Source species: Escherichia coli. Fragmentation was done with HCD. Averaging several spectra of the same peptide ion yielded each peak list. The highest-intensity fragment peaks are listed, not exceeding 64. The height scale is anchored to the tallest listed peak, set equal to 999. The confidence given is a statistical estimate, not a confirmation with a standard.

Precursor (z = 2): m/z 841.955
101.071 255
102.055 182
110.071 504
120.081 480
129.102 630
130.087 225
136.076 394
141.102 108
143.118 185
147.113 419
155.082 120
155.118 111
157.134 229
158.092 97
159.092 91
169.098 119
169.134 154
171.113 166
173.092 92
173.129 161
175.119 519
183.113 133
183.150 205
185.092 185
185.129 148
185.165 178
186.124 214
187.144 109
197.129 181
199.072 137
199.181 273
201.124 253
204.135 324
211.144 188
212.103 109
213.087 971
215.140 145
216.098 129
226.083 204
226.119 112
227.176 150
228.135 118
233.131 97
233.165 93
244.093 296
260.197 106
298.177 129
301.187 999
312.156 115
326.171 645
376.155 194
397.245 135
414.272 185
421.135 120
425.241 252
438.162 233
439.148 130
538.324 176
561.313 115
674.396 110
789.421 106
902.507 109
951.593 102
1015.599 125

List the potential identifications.
ENPDLVLLDIM[Oxidation]LPGK 0.99

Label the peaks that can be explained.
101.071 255 ?
102.055 182 a1
110.071 504 ?
120.081 480 ?
129.102 630 y1-H2O
130.087 225 y1-NH3
136.076 394 ?
141.102 108 ?
143.118 185 ?
147.113 419 y1
155.082 120 ?
155.118 111 ?
157.134 229 ?
158.092 97 ?
159.092 91 ?
169.098 119 ?
169.134 154 ?
171.113 166 ?
173.092 92 ?
173.129 161 ?
175.119 519 ?
183.113 133 ?
183.150 205 ?
185.092 185 ?
185.129 148 ?
185.165 178 ?
186.124 214 y2-H2O
187.144 109 ?
197.129 181 ?
199.072 137 ?
199.181 273 ?
201.124 253 ?
204.135 324 y2
211.144 188 ?
212.103 109 ?
213.087 971 ?
215.140 145 ?
216.098 129 a2
226.083 204 b2-H2O
226.119 112 ?
227.176 150 ?
228.135 118 ?
233.131 97 ?
233.165 93 ?
244.093 296 b2
260.197 106 ?
298.177 129 ?
301.187 999 y3
312.156 115 ?
326.171 645 int(PDL)
376.155 194 int(DIM[Oxidation])
397.245 135 y4-NH3
414.272 185 y4
421.135 120 ?
425.241 252 int(PDLV)
438.162 233 b4-H2O
439.148 130 b4-NH3
538.324 176 int(PDLVL)
561.313 115 y5
674.396 110 y6
789.421 106 y7
902.507 109 y8
951.593 102 y9-CH4SO
1015.599 125 y9

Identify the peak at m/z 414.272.
The peak at m/z 414.272 is the ion y4, which here means the last 4 residues (LPGK), charge 1+.

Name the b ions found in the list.
b2.

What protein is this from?
Transcriptional regulatory protein RstA (rstA, P52108), residues 44 to 58.

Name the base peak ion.
At m/z 301.187: y3, corresponding to the last 3 residues (PGK), charge 1+.